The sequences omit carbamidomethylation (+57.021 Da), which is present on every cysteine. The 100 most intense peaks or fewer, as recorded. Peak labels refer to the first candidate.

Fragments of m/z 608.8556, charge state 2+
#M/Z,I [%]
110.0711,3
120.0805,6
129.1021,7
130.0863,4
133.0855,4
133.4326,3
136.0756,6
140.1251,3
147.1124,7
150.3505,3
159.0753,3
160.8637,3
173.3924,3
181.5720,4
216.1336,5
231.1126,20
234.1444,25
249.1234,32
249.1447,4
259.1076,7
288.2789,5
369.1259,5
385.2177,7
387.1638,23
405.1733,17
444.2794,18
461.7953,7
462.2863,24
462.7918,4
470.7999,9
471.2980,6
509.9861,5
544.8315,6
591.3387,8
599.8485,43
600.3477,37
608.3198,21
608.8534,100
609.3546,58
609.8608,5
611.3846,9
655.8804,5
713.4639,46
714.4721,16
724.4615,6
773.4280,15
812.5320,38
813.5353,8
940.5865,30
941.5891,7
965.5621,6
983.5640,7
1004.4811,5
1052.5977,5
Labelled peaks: 147.11 y1, 234.14 y2, 444.28 y4, 713.46 y6, 812.53 y7, 940.59 y8, 470.80 y8^2+, 405.17 b3, 773.43 b6, 983.56 b8, 129.10 y1-18, 130.09 y1-17, 216.13 y2-18, 461.80 y8-18^2+, 462.29 y8-17^2+, 259.11 b2-18, 387.16 b3-18, 965.56 b8-18, 249.12 a2, 599.85 parent-18^2+, 608.85 parent^2+, 120.08 immonium F, 462.79 y8-17^2+ iso1, 471.30 y8^2+ iso1, 600.35 parent-18^2+ iso1, 609.35 parent^2+ iso1, 609.86 parent^2+ iso2, 714.47 y6 iso1, 813.54 y7 iso1, 941.59 y8 iso1
Best candidate: EFQVLRPISK (near certain)
Calculated mass: 1215.6976 Da
Error: -0.7 ppm
From protein: ATP-dependent RNA helicase homolog DQX1 (DQX1, Q8TE96)
Position in protein: 357-366
Residues whose order the peaks leave open: E1-F2, L5-R6, P7-I8

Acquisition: The sample comes from Homo sapiens. Fragmentation technique: HCD.